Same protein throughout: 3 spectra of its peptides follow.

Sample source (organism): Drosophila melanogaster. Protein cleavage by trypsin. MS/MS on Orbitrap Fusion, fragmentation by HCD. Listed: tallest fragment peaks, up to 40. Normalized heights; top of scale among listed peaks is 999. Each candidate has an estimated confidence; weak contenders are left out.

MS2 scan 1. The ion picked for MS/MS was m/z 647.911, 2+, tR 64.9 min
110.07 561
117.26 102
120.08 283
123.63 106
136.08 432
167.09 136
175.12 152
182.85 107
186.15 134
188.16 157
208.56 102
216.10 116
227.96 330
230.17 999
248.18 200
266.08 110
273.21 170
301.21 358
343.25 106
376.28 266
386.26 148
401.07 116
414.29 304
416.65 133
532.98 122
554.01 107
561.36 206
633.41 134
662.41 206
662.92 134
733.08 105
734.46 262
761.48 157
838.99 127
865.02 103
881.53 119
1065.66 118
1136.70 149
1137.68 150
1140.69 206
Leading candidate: (tmt)-AIFTVTGK(tmt)
Confidence: 99%
Fragment annotation: whole tag at 230.17, b1 at 301.21, b2 at 414.29, immonium F at 120.08, y1 at 376.28, y5 at 734.46, b3 at 561.36, b4 at 662.41, a1 at 273.21, b5 at 761.48, y4 at 633.41, y6 at 881.53

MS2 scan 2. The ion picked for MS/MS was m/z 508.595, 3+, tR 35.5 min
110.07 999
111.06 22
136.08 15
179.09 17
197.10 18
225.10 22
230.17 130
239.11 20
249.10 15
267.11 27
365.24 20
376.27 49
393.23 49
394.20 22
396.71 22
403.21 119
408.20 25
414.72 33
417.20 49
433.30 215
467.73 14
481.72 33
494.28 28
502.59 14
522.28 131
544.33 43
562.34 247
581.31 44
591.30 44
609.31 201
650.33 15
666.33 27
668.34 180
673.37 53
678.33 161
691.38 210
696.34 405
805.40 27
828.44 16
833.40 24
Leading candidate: (tmt)-YESSHEEGK(tmt)
Confidence: 99%
Fragment annotation: immonium H at 110.07, b4 at 696.34, y3 at 562.34, y2 at 433.30, y4 at 691.38, b3 at 609.31, a4 at 668.34, b4-H2O at 678.33, b2 at 522.28, whole tag at 230.17, y4-H2O at 673.37, y1 at 376.27, b1 at 393.23, b5^2 at 417.20, a3 at 581.31, b3-H2O at 591.30, y3-H2O at 544.33, y5^2 at 414.72, b6^2 at 481.72, a2 at 494.28, internal HE at 267.11, a5 at 805.40, b5-H2O^2 at 408.20, b5 at 833.40, internal SH at 225.10, internal HE-CO at 239.11, a1 at 365.24, internal SH-CO at 197.10, y5 at 828.44, immonium Y at 136.08, internal HE-H2O at 249.10, p-H2O^3 at 502.59

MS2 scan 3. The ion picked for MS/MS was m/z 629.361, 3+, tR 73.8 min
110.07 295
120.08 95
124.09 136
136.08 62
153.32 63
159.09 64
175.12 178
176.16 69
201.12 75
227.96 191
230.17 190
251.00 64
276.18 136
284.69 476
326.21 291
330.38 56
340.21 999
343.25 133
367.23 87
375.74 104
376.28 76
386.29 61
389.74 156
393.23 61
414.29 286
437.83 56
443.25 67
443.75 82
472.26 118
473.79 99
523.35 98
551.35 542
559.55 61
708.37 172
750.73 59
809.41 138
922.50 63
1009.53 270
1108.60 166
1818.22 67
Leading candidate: (tmt)-LAHQVVSLTGISFER
Confidence: 99%
Fragment annotation: b4^2 at 340.21, b3 at 551.35, immonium H at 110.07, b2 at 414.29, y9 at 1009.53, whole tag at 230.17, y1 at 175.12, y6 at 708.37, y10 at 1108.60, b5^2 at 389.74, y7 at 809.41, b3^2 at 276.18, b1 at 343.25, b7-H2O^2 at 473.79, a3 at 523.35, immonium F at 120.08, internal SL at 201.12, y8 at 922.50, a2 at 386.29

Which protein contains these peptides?
Transcription initiation factor TFIID subunit 2 (Taf2, Q24325).

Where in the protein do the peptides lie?
LAHQVVSLTGISFER (17-31), AIFTVTGK (509-516), YESSHEEGK (1133-1141).

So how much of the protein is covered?
Sequence coverage: 32/1221 residues, 3%.